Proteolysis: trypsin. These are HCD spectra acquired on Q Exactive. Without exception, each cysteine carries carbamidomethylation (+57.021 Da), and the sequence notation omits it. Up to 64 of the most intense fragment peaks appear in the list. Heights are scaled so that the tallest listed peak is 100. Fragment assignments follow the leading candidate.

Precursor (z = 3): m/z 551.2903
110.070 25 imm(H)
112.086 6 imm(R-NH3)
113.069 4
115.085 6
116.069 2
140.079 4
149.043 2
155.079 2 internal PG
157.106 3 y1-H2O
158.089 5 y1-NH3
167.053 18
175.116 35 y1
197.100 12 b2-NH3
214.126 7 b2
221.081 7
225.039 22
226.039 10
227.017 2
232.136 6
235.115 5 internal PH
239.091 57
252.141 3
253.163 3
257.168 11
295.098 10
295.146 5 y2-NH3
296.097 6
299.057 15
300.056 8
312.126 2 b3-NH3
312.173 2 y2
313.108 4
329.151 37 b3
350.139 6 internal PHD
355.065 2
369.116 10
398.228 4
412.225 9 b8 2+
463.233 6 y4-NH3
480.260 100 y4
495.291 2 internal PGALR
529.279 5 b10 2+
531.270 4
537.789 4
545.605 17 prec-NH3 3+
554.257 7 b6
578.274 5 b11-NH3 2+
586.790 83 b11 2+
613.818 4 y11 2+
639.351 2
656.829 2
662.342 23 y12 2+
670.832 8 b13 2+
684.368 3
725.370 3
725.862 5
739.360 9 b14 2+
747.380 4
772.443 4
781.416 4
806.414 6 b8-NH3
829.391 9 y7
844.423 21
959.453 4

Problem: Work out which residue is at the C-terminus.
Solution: R, that is, arginine.

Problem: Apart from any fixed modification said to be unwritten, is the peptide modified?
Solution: Nope.

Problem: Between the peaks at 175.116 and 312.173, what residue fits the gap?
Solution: gap=137.057; residue=histidine (H); residue mass=137.059

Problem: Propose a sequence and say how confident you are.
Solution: GRDPGALRPHDPAHR, 99%

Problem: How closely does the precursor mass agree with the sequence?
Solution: Calc. m/z 551.2890, error +2.4 ppm.

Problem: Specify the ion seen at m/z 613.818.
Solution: You are looking at y11 2+ at m/z 613.818, which corresponds to the last 11 residues (GALRPHDPAHR), charge 2+.